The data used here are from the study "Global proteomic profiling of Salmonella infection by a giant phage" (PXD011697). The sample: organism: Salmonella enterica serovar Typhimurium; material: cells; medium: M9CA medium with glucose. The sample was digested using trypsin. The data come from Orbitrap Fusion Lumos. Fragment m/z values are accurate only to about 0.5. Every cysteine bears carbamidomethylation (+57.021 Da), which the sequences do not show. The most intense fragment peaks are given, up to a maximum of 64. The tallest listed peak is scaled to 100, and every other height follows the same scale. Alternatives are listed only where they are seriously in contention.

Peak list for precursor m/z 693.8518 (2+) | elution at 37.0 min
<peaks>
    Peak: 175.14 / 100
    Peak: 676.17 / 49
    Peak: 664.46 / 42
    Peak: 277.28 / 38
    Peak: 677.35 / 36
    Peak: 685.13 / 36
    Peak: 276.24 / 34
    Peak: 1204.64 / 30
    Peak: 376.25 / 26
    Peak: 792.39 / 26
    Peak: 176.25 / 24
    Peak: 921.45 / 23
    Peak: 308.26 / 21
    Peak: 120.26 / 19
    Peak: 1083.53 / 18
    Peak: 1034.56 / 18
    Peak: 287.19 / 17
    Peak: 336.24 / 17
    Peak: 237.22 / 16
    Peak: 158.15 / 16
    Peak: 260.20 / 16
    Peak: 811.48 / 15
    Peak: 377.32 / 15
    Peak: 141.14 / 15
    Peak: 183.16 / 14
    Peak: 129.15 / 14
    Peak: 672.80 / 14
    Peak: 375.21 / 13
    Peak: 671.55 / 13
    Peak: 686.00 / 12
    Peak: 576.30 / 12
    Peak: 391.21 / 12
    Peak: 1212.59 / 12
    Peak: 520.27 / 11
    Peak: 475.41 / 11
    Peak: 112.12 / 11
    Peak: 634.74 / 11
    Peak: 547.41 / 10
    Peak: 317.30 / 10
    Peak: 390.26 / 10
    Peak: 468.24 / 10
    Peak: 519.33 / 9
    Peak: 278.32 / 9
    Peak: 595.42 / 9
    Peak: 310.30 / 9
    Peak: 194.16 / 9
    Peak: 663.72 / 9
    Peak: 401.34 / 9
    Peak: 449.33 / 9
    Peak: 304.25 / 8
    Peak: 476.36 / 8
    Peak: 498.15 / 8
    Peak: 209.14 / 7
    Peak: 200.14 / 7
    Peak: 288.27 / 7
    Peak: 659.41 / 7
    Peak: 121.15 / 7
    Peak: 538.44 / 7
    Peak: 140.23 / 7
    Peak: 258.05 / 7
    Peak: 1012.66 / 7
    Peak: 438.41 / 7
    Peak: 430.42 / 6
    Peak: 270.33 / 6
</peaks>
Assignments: 175.14 y1, 664.46 b6-H2O, 685.13 precursor-H2O++, 1204.64 y11, 792.39 y7, 921.45 y8, 1083.53 b10, 1034.56 y9, 287.19 y2-NH3, 336.24 b3-NH3, 237.22 b2-NH3, 158.15 y1-NH3, 811.48 b7, 183.16 b1, 375.21 y3, 576.30 y5, 1212.59 b11, 595.42 b5, 449.33 b4-NH3, 304.25 y2, 1012.66 b9, 438.41 a4
Likeliest peptide: [Delta:H(2)C(2)]-RAVIESENSAER (confidence 85%)
Modifications: an acetaldehyde adduct on the N-terminus
Theoretical neutral mass: 1385.6899 Da
Share of listed intensity explained: 45%
Bond coverage: 8 of 11
Observed mass: 1385.689 Da
Residues whose order the peaks leave open: A2-V3, S6-E7, N8-S9